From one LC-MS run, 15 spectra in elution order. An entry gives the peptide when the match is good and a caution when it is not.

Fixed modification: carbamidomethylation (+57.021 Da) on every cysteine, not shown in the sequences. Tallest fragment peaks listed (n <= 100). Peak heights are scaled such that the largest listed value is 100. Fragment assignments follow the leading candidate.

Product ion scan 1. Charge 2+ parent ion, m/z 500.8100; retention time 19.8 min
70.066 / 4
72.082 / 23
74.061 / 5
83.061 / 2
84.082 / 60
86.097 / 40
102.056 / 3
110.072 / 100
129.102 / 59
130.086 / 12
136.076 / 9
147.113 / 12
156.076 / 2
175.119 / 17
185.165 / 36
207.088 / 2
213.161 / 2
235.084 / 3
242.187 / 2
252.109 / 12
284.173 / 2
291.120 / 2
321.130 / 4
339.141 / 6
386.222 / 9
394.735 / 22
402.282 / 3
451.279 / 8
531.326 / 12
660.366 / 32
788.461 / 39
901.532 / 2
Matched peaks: 72.082 imm(V), 84.082 imm(K-NH3), 86.097 imm(L/I), 102.056 imm(E), 175.119 y1, 185.165 a2, 213.161 b2, 242.187 IK internal, 386.222 y6-NH3^2+, 394.735 y6^2+, 402.282 y3, 451.279 y7^2+, 531.326 y4, 660.366 y5, 788.461 y6
Possible peptides: {"VIKEEVKR": "almost certain"}
Calculated mass: 999.6077 Da; Precursor error: -2.2 ppm; Share of listed intensity explained: 56%; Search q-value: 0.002; Precursor neutral mass: 999.605 Da

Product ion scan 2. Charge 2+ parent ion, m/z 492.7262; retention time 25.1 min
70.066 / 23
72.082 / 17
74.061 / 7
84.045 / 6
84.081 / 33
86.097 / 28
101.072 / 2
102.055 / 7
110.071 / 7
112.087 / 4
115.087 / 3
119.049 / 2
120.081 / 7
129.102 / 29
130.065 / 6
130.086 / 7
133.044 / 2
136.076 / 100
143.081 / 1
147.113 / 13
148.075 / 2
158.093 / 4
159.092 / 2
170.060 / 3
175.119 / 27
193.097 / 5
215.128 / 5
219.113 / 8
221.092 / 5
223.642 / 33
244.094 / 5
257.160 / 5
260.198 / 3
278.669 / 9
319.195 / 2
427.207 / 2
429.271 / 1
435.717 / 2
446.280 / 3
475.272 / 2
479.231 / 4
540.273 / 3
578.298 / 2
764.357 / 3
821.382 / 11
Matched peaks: 72.082 imm(V), 74.061 imm(T), 84.045 imm(E-H2O), 84.081 imm(K-NH3), 102.055 imm(E), 129.102 y1-H2O, 130.086 y1-NH3, 133.044 imm(C(cam)), 136.076 imm(Y), 147.113 y1, 193.097 a2, 221.092 b2, 244.094 GGE internal, 319.195 y3, 479.231 y4, 578.298 y5, 764.357 y7, 821.382 y8
Possible peptides: {"YGGEVCTAK": "almost certain"}
Calculated mass: 983.4382 Da; Precursor error: -0.4 ppm; Share of listed intensity explained: 57%; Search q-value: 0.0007; Precursor neutral mass: 983.438 Da

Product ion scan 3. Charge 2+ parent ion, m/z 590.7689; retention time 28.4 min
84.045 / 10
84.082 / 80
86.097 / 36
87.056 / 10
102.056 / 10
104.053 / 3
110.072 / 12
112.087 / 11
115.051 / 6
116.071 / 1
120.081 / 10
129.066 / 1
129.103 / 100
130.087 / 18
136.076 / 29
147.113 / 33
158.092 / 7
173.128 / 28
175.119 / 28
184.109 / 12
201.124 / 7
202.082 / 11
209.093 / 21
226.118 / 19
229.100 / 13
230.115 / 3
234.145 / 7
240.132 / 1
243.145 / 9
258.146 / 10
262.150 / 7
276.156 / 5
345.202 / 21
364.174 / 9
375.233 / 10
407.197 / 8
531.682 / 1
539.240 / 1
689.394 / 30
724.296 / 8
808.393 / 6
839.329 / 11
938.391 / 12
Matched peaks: 84.045 imm(E-H2O), 84.082 imm(K-NH3), 87.056 a1, 102.056 imm(E), 104.053 imm(M), 129.103 y1-H2O, 130.087 y1-NH3, 147.113 y1, 226.118 b2-NH3, 243.145 b2, 258.146 y2-H2O, 276.156 y2, 407.197 y3, 724.296 y6, 839.329 y7, 938.391 y8
Possible peptides: {"NKVDGMEMEK": "almost certain"}
Calculated mass: 1179.5264 Da; Precursor error: -2.7 ppm; Share of listed intensity explained: 51%; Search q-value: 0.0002; Precursor neutral mass: 1179.523 Da

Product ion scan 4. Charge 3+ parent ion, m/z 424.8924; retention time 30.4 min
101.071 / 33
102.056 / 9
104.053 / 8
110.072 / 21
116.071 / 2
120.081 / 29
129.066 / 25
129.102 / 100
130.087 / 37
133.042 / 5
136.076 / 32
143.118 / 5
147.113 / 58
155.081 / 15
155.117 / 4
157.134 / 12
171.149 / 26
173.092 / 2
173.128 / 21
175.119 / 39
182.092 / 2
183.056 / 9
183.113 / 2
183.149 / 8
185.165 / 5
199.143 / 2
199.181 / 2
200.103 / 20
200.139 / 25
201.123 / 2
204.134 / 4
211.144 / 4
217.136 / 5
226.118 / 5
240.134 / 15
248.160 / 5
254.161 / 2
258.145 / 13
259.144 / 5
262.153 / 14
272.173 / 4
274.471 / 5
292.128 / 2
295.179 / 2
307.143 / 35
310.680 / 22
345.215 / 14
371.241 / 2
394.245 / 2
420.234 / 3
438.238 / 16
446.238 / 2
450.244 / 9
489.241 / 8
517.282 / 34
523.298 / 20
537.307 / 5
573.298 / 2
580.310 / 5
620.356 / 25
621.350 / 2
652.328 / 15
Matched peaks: 101.071 a2, 102.056 imm(E), 129.066 b2, 129.102 y1-H2O, 130.087 y1-NH3, 133.042 imm(C(cam)), 147.113 y1, 182.092 b3-H2O, 200.103 b3, 259.144 y4^2+, 307.143 y2, 517.282 y4
Possible peptides: {"AGAAEKEVPLCK": "almost certain"}
Calculated mass: 1271.6544 Da; Precursor error: +0.8 ppm; Share of listed intensity explained: 42%; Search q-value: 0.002; Precursor neutral mass: 1271.655 Da

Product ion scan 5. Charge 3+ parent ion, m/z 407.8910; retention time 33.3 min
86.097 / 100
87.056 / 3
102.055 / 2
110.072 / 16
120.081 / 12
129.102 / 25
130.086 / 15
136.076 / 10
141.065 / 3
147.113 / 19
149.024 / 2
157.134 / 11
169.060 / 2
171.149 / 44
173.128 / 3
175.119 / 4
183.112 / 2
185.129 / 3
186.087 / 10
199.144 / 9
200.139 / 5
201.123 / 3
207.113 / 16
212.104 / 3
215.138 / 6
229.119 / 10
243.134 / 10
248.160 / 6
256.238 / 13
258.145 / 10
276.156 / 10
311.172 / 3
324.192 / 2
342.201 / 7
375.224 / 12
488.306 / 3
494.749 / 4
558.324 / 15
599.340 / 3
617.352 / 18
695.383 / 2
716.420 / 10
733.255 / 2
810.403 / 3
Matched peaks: 86.097 imm(L/I), 87.056 imm(N), 110.072 imm(H), 129.102 y1-H2O, 130.086 y1-NH3, 147.113 y1, 157.134 a2, 173.128 VT-CO internal, 183.112 VT-H2O internal, 185.129 b2, 186.087 AN internal, 201.123 VT internal, 212.104 PN internal, 229.119 LD internal, 248.160 y2, 311.172 PNV internal, 558.324 y5, 695.383 y6, 810.403 y7
Possible peptides: {"IANLDHPNVTK": "almost certain"}
Calculated mass: 1220.6513 Da; Precursor error: -0.1 ppm; Share of listed intensity explained: 54%; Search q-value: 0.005; Precursor neutral mass: 1220.651 Da
Probable co-eluting peptide: VVEIVEK, charge 2, m/z 408.25; its peaks: 199.144 b2, 276.156 y2, 375.224 y3, 488.306 y4, 617.352 y5, 716.420 y6

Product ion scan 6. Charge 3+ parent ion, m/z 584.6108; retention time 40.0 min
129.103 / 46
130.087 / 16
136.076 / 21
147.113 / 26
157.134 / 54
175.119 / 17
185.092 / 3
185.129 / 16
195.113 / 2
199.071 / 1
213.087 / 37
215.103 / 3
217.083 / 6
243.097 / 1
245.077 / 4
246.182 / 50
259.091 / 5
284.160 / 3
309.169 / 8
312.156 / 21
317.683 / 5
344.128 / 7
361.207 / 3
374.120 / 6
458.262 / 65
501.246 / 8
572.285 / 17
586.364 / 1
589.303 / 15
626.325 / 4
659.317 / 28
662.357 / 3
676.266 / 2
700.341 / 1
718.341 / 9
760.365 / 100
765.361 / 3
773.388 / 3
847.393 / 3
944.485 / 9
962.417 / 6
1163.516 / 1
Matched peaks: 129.103 b2^2+, 130.087 y1-NH3, 147.113 y1, 185.092 PD-CO internal, 213.087 PD internal, 215.103 DV internal, 217.083 DE-CO internal, 245.077 DE internal, 246.182 y2, 259.091 EE internal, 312.156 PDV internal, 344.128 MPD internal, 361.207 y3, 374.120 DEE internal, 458.262 y4, 589.303 y5, 662.357 b5, 700.341 y6-H2O, 718.341 y6, 773.388 b6-NH3, 847.393 y7, 962.417 y8, 1163.516 b9
Possible peptides: {"KKEEFQDEEMPDVK": "almost certain"}
Calculated mass: 1750.8084 Da; Precursor error: +1.3 ppm; Share of listed intensity explained: 53%; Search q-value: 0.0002; Precursor neutral mass: 1750.811 Da

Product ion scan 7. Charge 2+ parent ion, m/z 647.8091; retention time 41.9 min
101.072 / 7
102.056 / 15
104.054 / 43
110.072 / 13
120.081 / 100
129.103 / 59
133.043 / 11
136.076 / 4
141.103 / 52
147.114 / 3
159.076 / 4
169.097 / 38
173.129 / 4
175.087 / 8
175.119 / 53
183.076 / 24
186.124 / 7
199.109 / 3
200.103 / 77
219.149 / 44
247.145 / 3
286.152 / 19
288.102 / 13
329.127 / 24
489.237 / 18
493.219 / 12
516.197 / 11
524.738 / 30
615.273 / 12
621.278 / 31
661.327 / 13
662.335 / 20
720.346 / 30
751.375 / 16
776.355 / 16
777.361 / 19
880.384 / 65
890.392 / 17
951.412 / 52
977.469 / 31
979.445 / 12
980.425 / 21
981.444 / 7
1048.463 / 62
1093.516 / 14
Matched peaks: 101.072 imm(Q), 120.081 imm(F), 133.043 imm(C(cam)), 141.103 PA-CO internal, 159.076 GT internal, 169.097 PA internal, 175.119 y1, 219.149 a2, 247.145 b2, 329.127 PAC internal, 493.219 y4, 524.738 y9^2+, 621.278 y5, 720.346 y6, 880.384 y7, 951.412 y8, 1048.463 y9
Possible peptides: {"VFPACVQCGTR": "highly likely"}
Calculated mass: 1293.5958 Da; Precursor error: +6.0 ppm; Share of listed intensity explained: 54%; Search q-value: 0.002; Precursor neutral mass: 1293.604 Da

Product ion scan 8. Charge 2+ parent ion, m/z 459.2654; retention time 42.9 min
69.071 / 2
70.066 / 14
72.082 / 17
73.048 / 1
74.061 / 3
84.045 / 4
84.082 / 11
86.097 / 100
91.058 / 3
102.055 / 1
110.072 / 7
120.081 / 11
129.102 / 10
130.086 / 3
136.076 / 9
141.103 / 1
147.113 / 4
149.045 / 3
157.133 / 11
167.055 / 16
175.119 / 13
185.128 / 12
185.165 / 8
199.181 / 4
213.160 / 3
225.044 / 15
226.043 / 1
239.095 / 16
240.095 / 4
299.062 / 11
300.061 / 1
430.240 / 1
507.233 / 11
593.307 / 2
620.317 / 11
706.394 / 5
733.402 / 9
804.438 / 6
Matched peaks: 74.061 imm(T), 86.097 imm(L/I), 157.133 a2, 175.119 y1, 185.128 b2, 507.233 y4, 620.317 y5, 733.402 y6, 804.438 y7
Possible peptides: {"IAIICTAR": "almost certain"}
Calculated mass: 916.5164 Da; Precursor error: -0.2 ppm; Share of listed intensity explained: 48%; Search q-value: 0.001; Precursor neutral mass: 916.516 Da

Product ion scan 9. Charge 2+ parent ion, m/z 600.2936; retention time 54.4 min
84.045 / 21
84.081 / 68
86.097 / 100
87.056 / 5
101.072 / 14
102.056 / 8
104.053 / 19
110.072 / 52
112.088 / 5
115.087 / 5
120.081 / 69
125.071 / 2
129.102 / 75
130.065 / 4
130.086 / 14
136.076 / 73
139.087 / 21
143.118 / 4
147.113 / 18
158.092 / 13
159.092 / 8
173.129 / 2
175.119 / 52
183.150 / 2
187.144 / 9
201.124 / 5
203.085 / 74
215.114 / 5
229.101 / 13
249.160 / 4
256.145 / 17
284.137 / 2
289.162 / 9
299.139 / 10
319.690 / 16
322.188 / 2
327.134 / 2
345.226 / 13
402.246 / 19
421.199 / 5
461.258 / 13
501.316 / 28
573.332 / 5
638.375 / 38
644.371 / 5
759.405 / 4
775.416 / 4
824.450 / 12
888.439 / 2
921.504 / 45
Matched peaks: 86.097 imm(L/I), 104.053 imm(M), 110.072 imm(H), 112.088 imm(R-NH3), 158.092 y1-NH3, 159.092 imm(W), 175.119 y1, 215.114 y2-NH3, 229.101 MP internal, 256.145 PW-CO internal, 284.137 PW internal, 289.162 y3, 319.690 y6^2+, 402.246 y4, 421.199 PWH internal, 461.258 y8^2+, 501.316 y5, 638.375 y6, 824.450 y7, 921.504 y8
Possible peptides: {"M[Oxidation]MPWHVLGGR": "more likely than not", "MM[Oxidation]PWHVLGGR": "less likely"}
These differ only in where the modification sits.
Precursor neutral mass: 1198.573 Da

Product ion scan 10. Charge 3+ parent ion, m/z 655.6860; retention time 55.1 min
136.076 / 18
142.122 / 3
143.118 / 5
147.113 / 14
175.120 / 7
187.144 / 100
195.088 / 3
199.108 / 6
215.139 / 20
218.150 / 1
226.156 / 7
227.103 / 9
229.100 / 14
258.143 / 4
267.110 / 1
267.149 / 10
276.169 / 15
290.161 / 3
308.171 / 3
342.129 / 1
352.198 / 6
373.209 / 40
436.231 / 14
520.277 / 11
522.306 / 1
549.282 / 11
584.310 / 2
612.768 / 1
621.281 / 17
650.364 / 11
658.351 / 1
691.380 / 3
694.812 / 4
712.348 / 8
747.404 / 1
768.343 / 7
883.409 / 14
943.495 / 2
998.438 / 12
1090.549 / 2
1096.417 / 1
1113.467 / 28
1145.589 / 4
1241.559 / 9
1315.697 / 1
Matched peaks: 147.113 y1, 187.144 a2, 195.088 HG internal, 199.108 PE-CO internal, 215.139 b2, 226.156 PK internal, 227.103 PE internal, 258.143 y2-H2O, 308.171 LHG internal, 352.198 b3, 373.209 y3, 436.231 HGLQ internal, 520.277 y4, 522.306 b5, 584.310 y15^3+, 650.364 b6, 658.351 y11^2+, 943.495 y8-H2O, 1090.549 y9, 1315.697 y11
Possible peptides: {"TLHGLQPKEDVNIFPEK": "almost certain"}
Calculated mass: 1964.0367 Da; Precursor error: -0.3 ppm; Share of listed intensity explained: 57%; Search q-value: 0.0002; Precursor neutral mass: 1964.036 Da

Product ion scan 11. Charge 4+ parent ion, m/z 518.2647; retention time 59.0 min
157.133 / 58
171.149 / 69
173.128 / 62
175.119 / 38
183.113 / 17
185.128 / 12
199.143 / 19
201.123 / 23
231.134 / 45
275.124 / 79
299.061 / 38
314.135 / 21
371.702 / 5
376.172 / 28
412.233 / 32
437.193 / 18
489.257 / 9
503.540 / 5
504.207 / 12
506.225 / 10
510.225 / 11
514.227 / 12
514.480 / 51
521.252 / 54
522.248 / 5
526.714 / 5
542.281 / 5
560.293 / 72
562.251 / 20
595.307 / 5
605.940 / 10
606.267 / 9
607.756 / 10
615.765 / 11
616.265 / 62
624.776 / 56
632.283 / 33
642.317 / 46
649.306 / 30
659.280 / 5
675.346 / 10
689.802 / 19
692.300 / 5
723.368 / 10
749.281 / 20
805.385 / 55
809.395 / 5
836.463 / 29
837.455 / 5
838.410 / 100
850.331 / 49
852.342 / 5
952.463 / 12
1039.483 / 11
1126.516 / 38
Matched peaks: 275.124 b2, 371.702 b7-H2O^2+, 376.172 b3, 412.233 y3, 489.257 b4, 542.281 b5-H2O, 560.293 b5, 642.317 y5, 805.385 y6, 1039.483 y8, 1126.516 y9
Possible peptides: {"HHTIALSAISSFYTEHQK": "almost certain"}
Calculated mass: 2069.0330 Da; Precursor error: -1.6 ppm; Share of listed intensity explained: 26%; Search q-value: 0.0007; Precursor neutral mass: 2069.030 Da

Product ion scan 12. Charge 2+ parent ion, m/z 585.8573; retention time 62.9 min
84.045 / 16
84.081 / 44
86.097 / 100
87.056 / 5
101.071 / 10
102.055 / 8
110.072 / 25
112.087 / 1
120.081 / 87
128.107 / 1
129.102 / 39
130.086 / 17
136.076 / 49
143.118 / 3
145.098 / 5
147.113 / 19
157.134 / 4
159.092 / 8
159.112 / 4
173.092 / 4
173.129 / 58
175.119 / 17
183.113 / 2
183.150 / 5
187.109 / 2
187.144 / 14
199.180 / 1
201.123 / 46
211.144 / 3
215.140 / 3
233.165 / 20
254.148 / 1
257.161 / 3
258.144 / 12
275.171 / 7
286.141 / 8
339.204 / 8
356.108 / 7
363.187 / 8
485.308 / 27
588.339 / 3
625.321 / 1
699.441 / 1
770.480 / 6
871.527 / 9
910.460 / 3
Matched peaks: 84.045 imm(Q-NH3), 84.081 imm(K-NH3), 86.097 imm(L/I), 101.071 imm(Q), 129.102 y1-H2O, 130.086 y1-NH3, 145.098 TA-CO internal, 147.113 y1, 173.092 TA internal, 173.129 a2, 183.113 b2-H2O, 183.150 PL-CO internal, 187.144 LT-CO internal, 201.123 b2, 211.144 PL internal, 215.140 LT internal, 257.161 y2-H2O, 258.144 y2-NH3, 275.171 y2, 339.204 PLQ internal, 485.308 y4, 699.441 y6, 770.480 y7, 871.527 y8
Possible peptides: {"SLVTALTPLQK": "almost certain"}
Calculated mass: 1169.7020 Da; Precursor error: -1.6 ppm; Share of listed intensity explained: 63%; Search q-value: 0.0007; Precursor neutral mass: 1169.700 Da

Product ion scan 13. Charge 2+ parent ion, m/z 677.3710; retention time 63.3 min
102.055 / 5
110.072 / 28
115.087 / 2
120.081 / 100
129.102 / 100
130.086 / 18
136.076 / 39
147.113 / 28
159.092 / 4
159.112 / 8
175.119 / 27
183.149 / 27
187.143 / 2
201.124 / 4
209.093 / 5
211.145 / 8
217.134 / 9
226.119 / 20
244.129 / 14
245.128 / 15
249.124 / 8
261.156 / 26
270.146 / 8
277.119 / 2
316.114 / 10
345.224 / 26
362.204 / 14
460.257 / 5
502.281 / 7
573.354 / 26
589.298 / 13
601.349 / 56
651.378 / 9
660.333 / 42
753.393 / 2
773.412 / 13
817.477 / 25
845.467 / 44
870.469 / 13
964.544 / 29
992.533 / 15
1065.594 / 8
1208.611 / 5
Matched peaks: 120.081 imm(F), 129.102 y1-H2O, 130.086 y1-NH3, 147.113 y1, 244.129 y2-NH3, 261.156 y2, 362.204 y3, 502.281 b4, 573.354 a5, 601.349 b5, 753.393 y6, 817.477 a7, 845.467 b7, 964.544 a8, 992.533 b8
Possible peptides: {"RIMTVPFFTNK": "almost certain"}
Calculated mass: 1352.7275 Da; Precursor error: -0.0 ppm; Share of listed intensity explained: 58%; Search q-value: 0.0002; Precursor neutral mass: 1352.727 Da
Probable co-eluting peptide: SSLLLHM[Oxidation]DGTSPIAEDIGR, charge 3, m/z 676.67; its peaks: 175.119 y1, 345.224 y3, 589.298 y5, 651.378 b6, 660.333 y6, 773.412 y7, 870.469 y8

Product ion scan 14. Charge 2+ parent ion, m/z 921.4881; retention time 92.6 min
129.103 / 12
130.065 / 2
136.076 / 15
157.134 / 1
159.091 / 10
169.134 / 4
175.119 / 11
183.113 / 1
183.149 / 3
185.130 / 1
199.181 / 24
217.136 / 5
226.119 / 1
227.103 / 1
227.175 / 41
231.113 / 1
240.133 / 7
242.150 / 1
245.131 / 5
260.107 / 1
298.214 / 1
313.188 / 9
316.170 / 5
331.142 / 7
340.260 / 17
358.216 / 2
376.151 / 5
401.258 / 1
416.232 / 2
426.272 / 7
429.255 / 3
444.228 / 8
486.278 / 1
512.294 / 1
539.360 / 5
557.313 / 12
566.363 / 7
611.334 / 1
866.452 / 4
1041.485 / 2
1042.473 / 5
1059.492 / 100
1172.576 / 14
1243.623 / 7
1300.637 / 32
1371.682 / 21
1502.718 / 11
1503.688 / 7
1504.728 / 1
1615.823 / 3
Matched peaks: 136.076 imm(Y), 157.134 AI-CO internal, 175.119 y1, 185.130 AI internal, 199.181 a2, 217.136 LM-CO internal, 227.175 b2, 240.133 PAA internal, 242.150 GAI internal, 245.131 LM internal, 260.107 MAG internal, 313.188 AGAI internal, 316.170 LMA internal, 331.142 MAGA internal, 340.260 b3, 358.216 ILM internal, 429.255 ILMA internal, 1041.485 y9-H2O, 1042.473 y9-NH3, 1059.492 y9, 1172.576 y10, 1243.623 y11, 1300.637 y12, 1371.682 y13, 1502.718 y14
Possible peptides: {"IILMAGAIPAAMTYYSR": "almost certain"}
Calculated mass: 1840.9579 Da; Precursor error: +2.0 ppm; Share of listed intensity explained: 77%; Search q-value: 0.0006; Precursor neutral mass: 1840.962 Da

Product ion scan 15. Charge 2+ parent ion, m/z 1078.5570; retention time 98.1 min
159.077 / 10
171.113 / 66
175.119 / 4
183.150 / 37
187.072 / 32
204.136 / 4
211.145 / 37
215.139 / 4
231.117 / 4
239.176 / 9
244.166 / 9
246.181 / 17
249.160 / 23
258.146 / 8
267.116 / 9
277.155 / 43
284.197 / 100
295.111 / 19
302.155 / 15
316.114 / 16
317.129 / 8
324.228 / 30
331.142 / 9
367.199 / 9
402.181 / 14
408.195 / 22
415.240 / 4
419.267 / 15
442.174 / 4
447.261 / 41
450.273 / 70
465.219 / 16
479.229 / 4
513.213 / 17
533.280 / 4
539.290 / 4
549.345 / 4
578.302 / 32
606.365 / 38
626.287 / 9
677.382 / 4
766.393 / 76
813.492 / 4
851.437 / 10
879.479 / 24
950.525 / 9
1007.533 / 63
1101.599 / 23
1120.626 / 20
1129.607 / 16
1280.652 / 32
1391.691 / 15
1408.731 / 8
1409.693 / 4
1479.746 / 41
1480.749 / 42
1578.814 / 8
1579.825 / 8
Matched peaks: 171.113 b2, 231.117 MV internal, 246.181 y2, 249.160 LY-CO internal, 267.116 YM-CO internal, 277.155 LY internal, 284.197 b3, 295.111 YM internal, 302.155 MVA internal, 317.129 CGV internal, 331.142 CLG internal, 402.181 QCL internal, 408.195 LYM internal, 419.267 a4, 447.261 b4, 450.273 y4, 465.219 YMVA internal, 549.345 y5, 578.302 b5, 606.365 y6, 766.393 y7, 879.479 y8, 950.525 y9, 1007.533 y10, 1120.626 y11, 1280.652 y12, 1391.691 y13-NH3, 1408.731 y13, 1479.746 y14, 1480.749 y14 isotope, 1578.814 y15, 1579.825 y15 isotope
Possible peptides: {"AVLYMVAQCLGAICGVGFVK": "almost certain"}
Calculated mass: 2155.0992 Da; Precursor error: +0.1 ppm; Share of listed intensity explained: 74%; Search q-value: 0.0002; Precursor neutral mass: 2155.099 Da

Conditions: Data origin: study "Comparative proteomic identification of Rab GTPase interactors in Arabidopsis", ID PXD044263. Sample origin: Arabidopsis thaliana. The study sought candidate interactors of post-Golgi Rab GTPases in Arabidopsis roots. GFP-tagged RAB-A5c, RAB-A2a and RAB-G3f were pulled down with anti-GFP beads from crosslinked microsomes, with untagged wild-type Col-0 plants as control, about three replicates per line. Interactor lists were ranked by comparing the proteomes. Experimental condition: strain: Col-0; material: roots; treatment: naphthyl acetic acid; dose: 5 µM; time: 3 days after treatment (17 days growth); medium: 0.3x Murashige and Skoog, 1% sucrose, liquid; extract: anti-GFP co-immunoprecipitation of crosslinked microsomes. Proteins were subjected to digestion with trypsin. Instrument of acquisition: Q Exactive.